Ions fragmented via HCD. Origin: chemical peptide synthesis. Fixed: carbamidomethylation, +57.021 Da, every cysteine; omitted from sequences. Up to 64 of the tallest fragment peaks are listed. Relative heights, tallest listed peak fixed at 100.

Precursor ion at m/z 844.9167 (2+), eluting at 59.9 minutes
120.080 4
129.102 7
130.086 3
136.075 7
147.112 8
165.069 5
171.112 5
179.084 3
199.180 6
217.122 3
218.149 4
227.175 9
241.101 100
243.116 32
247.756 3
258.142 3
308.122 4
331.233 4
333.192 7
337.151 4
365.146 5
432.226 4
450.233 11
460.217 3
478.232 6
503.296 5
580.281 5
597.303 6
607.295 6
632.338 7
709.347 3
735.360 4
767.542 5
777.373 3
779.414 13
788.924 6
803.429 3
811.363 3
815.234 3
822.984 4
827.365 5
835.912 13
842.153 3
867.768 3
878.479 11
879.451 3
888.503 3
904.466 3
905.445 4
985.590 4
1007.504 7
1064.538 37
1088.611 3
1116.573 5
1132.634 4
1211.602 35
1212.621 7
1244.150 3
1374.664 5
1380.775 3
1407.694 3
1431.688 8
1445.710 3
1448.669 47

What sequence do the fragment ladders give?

The precursor at m/z 844.9167, charge 2+, has a neutral mass of 1687.819 Da.

Series: y; read from: C-terminus; start: water plus a proton (19.018):
y1 147.112: +128.094 = K
y2 333.192: +186.080 = W
y4 503.296: +170.104 = a gap, perhaps A + V, or G + L/I
y5 632.338: +129.042 = E
y6 779.414: +147.076 = F
y7 878.479: +99.065 = V
y8 1007.504: +129.025 = E
y9 1064.538: +57.034 = G
y10 1211.602: +147.064 = F
y11 1374.664: +163.062 = Y
y12 1431.688: +57.024 = G
Gap between the last y ion and the whole peptide (MH+): 257.14 = a gap, perhaps E + K, or R + T

Series: b; read from: N-terminus; start: a proton (1.007):
b2 171.112: +170.105 = a gap, perhaps A + V, or G + L/I
b3 258.142: +87.030 = S
b5 478.232: +220.090 = a gap, perhaps G + Y
b 811.363: +333.131 = a gap, perhaps F + W, or M(+15.99) + W

Combined: [gap 170.105]SGYFGEVFE[gap 170.104]WK. These steps give only the mass of each gap.

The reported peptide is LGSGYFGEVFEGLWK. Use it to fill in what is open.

170.105 Da is LG, whose residues add up to 170.106.
170.104 Da is GL, whose residues add up to 170.106.
Whole peptide: calculated 1687.825 Da, measured 1687.819.

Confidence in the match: 99%
Peak annotations: y(1) 147.112, y(2) 333.192, y(4) 503.296, y(5) 632.338, y(6) 779.414, y(7) 878.479, y(8) 1007.504, y(9) 1064.538, y(10) 1211.602, y(11) 1374.664, y(12) 1431.688, b(2) 171.112, b(3) 258.142, b(5) 478.232, b(8) 811.363, y(1)-H2O 129.102, y(1)-NH3 130.086, y(10)-H2O 2+ 597.303, b(5)-H2O 460.217, b(6)-H2O 607.295, a(5) 450.233, prec-H2O 2+ 835.912, SGY internal 308.122, GSGY internal 365.146, F immonium 120.080, Y immonium 136.075